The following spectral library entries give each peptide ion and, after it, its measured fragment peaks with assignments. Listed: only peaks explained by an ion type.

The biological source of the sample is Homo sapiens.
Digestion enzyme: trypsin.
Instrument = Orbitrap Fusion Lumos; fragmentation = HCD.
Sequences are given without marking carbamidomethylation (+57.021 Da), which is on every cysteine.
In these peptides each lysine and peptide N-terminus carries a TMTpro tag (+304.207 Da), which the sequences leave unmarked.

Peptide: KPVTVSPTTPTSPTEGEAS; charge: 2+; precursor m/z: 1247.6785
171.112	34	internal PT-CO
181.096	41	internal PT-H2O
199.107	35	internal PT
268.128	60	internal SPT-H2O
286.139	44	internal SPT
305.214	33	tag ion
310.139	62	internal PTE-H2O
316.113	34	internal EGE
328.150	78	internal PTE
385.171	28	internal PTEG
415.181	26	internal SPTE
484.238	36	internal PTSPT
492.194	32	y5
514.213	180	internal PTEGE
585.250	122	internal PTEGEA
585.287	52	internal PTTPTS
613.281	113	internal PTSPTE
672.282	145	y7-H2O
690.293	515	y7
709.520	63	a1
737.515	999	b1
751.464	290	b9-H2O++
759.314	63	y8-H2O
760.469	448	b9++
777.324	124	y8
850.513	50	b11-H2O++
859.520	150	b11++
894.031	150	b12-H2O++
903.035	172	b12++
905.642	45	a3
933.636	205	b3
957.415	77	y10-H2O
975.424	425	y10
993.078	42	b14-H2O++
1016.675	33	b4-H2O
1034.683	217	b4
1058.465	27	y11-H2O
1066.608	97	b15++
1076.469	72	y11
1095.116	42	b16++
1105.758	70	a5
1115.740	86	b5-H2O
1133.752	468	b5
1159.638	52	b17++
1192.788	39	a6
1195.154	45	b18++
1202.771	77	b6-H2O
1220.784	554	b6
1256.563	48	y13-H2O
1274.572	118	y13
1361.605	33	y14
1418.884	159	b8
1491.939	70	a9
1501.921	107	b9-H2O
1519.931	337	b9
1718.023	31	b11
1787.037	26	b12-H2O
1805.065	67	b12
ID confidence: near certain, 99%

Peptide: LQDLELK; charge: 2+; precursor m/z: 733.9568
305.214	337	tag ion
390.303	220	a1
418.298	697	b1
451.319	889	y1
518.361	42	a2
546.357	331	b2
564.403	551	y2
661.383	999	b3
675.436	50	y3-H2O
693.446	343	y3
724.952	215	precursor-H2O++
725.444	165	precursor-NH3++
746.472	64	a4
774.467	377	b4
806.530	742	y4
875.515	77	a5
903.509	901	b5
921.556	323	y5
988.598	54	a6
1016.593	544	b6
1031.604	57	y6-H2O
1032.588	131	y6-NH3
1049.614	517	y6
ID confidence: very likely, 95%

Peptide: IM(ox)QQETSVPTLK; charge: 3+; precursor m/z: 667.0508
171.112	38	internal PT-CO
181.097	29	internal PT-H2O
199.107	47	internal PT
240.097	26	internal QE-H2O
257.124	32	internal QQ
258.108	38	internal QE
276.101	10	internal M(ox)Q
305.214	33	tag ion
368.156	10	internal QQE-H2O
372.750	12	y4-H2O++
381.755	218	y4++
386.166	20	internal QQE
390.303	40	a1
418.298	220	b1
451.319	286	y1
501.335	18	b2-CH4SO
564.403	193	y2
565.333	285	b2
629.393	24	b3-CH4SO
647.440	20	y3-H2O
665.399	10	a3
693.392	175	b3
744.493	50	y4-H2O
757.452	21	b4-CH4SO
762.503	999	y4
821.450	134	b4
861.572	18	y5
886.494	17	b5-CH4SO
948.604	17	y6
950.492	75	b5
1049.650	13	y7
1051.540	28	b6
1074.571	19	b7-CH4SO
1120.561	184	b7-H2O
1138.571	66	b7
1173.644	98	b8-CH4SO
1174.651	102	b8-CH4SO M+1
1209.644	18	a8
1219.629	74	b8-H2O
1237.639	56	b8
ID confidence: near certain, 99%

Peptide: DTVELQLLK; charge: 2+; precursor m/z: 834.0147
305.214	194	tag ion
392.247	39	a1
420.240	393	b1
443.251	35	internal TVEL
451.319	999	y1
493.293	47	a2
521.288	213	b2
564.403	434	y2
592.362	59	a3
602.345	43	b3-H2O
620.356	272	b3
677.487	337	y3
721.403	80	a4
749.399	662	b4
788.519	90	y4-NH3
805.546	246	y4
825.009	239	precursor-H2O++
862.483	453	b5
918.629	292	y5
962.546	83	a6
990.541	825	b6
1029.660	36	y6-H2O
1047.672	201	y6
1075.630	72	a7
1085.611	29	b7-H2O
1103.625	659	b7
1146.739	91	y7
1188.714	29	a8
1216.708	416	b8
1247.789	199	y8
ID confidence: near certain, 99%

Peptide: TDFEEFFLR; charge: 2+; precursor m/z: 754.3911
112.087	24	immonium R-NH3
120.081	332	immonium F
158.092	45	y1-NH3
175.119	357	y1
271.176	118	y2-NH3
288.203	45	y2
305.214	80	tag ion
406.161	39	internal FEE
406.262	98	b1
418.245	76	y3-NH3
435.271	51	y3
521.289	296	b2
582.339	404	y4
668.357	103	b3
711.382	318	y5
745.386	124	precursor-H2O++
769.405	27	a4
797.399	233	b4
840.426	41	y6
898.447	55	a5
926.442	581	b5
987.492	999	y7
1045.515	67	a6
1055.501	21	b6-H2O
1073.510	389	b6
1085.492	40	y8-NH3
1102.518	173	y8
1192.583	57	a7
1220.577	179	b7
ID confidence: near certain, 99%